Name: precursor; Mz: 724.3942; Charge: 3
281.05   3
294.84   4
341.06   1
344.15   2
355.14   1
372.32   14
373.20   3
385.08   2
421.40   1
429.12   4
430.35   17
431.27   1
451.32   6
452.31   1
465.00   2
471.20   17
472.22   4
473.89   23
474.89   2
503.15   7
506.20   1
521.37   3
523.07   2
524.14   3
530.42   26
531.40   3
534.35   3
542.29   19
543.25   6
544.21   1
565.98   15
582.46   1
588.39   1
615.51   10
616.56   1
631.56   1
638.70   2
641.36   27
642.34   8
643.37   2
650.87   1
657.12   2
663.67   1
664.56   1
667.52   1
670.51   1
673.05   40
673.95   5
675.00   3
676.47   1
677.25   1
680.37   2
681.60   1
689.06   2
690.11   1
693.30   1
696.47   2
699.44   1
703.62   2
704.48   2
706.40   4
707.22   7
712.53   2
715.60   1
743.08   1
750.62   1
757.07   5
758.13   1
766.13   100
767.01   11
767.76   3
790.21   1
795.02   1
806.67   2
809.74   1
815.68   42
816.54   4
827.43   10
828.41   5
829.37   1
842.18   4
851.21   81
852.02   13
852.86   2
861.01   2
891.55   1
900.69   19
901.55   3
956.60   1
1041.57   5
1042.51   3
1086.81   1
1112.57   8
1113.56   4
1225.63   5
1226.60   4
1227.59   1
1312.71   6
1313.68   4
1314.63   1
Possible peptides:
#1 [Acetyl]-TDLVAVWDVALSDGVHK[TMTpro] (confident)
Mods: acetylation on the N-terminus and a TMTpro tag on K17
Formula: C92[13C]7H156N22[15N]2O30
Calculated mass: 2170.1595 Da
Share of listed intensity explained: 76%
Bonds covered: 12 of 16
Taxon: Homo sapiens
Measured neutral mass: 2170.161 Da
Order not fixed by the main ion series: T1-L3, D13-V15
What each peak is:
mz,ion
451.32,y_1
294.84,y_2(2+)
430.35,y_5(2+)
473.89,y_6(2+)
530.42,y_7(2+)
565.98,y_8(2+)
615.51,y_9(2+)
673.05,y_10(2+)
766.13,y_11(2+)
815.68,y_12(2+)
851.21,y_13(2+)
900.69,y_14(2+)
372.32,b_3
471.20,b_4
542.29,b_5
641.36,b_6
827.43,b_7
1112.57,b_10
1225.63,b_11
1312.71,b_12
373.20,b_3 M+1
452.31,y_1 M+1
472.22,b_4 M+1
543.25,b_5 M+1
642.34,b_6 M+1
828.41,b_7 M+1
1113.56,b_10 M+1
1226.60,b_11 M+1
1313.68,b_12 M+1

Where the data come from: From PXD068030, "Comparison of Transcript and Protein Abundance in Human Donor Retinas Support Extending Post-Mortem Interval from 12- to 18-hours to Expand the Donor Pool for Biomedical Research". The biological source of the sample is Homo sapiens. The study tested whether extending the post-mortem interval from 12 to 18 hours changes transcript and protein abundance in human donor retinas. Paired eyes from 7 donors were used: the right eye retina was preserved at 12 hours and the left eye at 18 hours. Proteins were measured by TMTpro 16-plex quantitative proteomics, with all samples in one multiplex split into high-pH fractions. Conditions of this sample: material: retina (macular punch inferior to fovea); mixed in multiplex: post-mortem interval 12 h and 18 h, 7 donors; fraction: high pH fraction 25% acetonitrile. Proteolysis: trypsin. Precursors were fragmented using CID; instrument: Orbitrap Eclipse. Fragments were measured at unit resolution, so match them within 0.5 m/z.